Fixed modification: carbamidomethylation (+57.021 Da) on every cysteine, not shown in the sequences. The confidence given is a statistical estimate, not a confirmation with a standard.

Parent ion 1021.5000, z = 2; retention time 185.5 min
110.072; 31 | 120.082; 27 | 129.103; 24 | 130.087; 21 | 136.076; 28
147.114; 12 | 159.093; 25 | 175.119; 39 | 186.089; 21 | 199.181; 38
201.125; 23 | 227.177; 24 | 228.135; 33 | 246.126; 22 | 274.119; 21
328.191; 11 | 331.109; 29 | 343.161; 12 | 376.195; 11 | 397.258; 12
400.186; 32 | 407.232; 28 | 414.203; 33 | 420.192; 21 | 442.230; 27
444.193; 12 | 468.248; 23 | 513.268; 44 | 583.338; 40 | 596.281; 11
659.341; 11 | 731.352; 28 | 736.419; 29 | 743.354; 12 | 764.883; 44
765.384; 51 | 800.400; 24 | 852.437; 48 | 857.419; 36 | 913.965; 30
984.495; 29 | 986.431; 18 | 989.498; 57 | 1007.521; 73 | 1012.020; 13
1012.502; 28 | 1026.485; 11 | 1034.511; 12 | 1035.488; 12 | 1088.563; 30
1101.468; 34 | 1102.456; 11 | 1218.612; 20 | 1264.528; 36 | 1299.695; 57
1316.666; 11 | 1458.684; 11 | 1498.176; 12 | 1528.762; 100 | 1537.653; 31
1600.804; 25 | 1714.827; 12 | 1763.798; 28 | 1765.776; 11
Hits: {"VDINAPDVEVHGPDWHLK with an M+1 precursor": "90%"}
PTMs: none | Protein match: Neuroblast differentiation-associated protein AHNAK (AHNAK, Q09666) | Protein positions: 1492-1509 | Organism: Homo sapiens | Order taken from the database: V1-D2, P6-D7, V8-E9, G12-D14, H16-L17
Peak labels:
110.072: imm H
129.103: y1-H2O
130.087: y1-NH3
147.114: y1
159.093: imm W
186.089: NA internal
228.135: IN internal
328.191: b3
343.161: DIN internal
397.258: y3
414.203: DINA internal
442.230: b4
513.268: b5
583.338: y4
764.883: y13²⁺
765.384: y13²⁺ 13C
800.400: y14²⁺
852.437: y7
857.419: y15²⁺
913.965: y16²⁺
989.498: y8
1012.020: precursor-H2O²⁺
1012.502: precursor-NH3²⁺
1034.511: b10-H2O
1035.488: b10-NH3
1088.563: y9
1316.666: y11
1458.684: b14
1528.762: y13
1763.798: b16-H2O

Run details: Sample species: Homo sapiens. Dissociation method: HCD.